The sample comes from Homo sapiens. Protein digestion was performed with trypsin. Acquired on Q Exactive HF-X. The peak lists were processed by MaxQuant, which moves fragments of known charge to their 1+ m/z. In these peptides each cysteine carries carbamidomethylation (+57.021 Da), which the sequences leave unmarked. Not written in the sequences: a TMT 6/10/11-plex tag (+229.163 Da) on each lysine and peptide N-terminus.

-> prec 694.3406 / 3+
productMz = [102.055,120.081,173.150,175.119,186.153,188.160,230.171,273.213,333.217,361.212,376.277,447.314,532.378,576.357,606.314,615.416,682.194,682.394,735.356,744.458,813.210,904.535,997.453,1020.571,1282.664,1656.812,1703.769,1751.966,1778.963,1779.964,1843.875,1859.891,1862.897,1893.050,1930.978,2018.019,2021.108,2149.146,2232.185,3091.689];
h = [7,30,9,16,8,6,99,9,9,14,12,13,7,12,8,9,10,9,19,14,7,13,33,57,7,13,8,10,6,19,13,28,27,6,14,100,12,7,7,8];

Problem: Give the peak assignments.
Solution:
  175.12 y1 +R
  532.38 y2 +K
  361.21 b1 +M
  606.31 b4 +TGS
  735.36 b5 +E
  997.45 b7 +FD
  615.42 y3-CH4SO
  744.46 y4-CH4SO
  1020.57 y6-CH4SO
  1282.66 y8-CH4SO
  1656.81 y12-CH4SO
  1703.77 y12-NH3
  333.22 a1
  102.06 imm E
  120.08 imm F
  230.17 tag ion

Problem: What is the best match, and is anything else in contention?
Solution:
  MTGSEFDFEEM[+15.9949]KR [0.99]

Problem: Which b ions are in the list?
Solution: b1, b4, b5 and b7.

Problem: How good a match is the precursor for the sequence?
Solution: m/z calculated: 694.3410. Resulting error: -0.5 ppm.

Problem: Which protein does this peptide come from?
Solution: Rab GDP dissociation inhibitor beta (GDI2, P50395), residues 424 to 436.

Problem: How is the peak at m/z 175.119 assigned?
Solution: Identity of m/z 175.119: y1 - the last residue (R), charge 1+.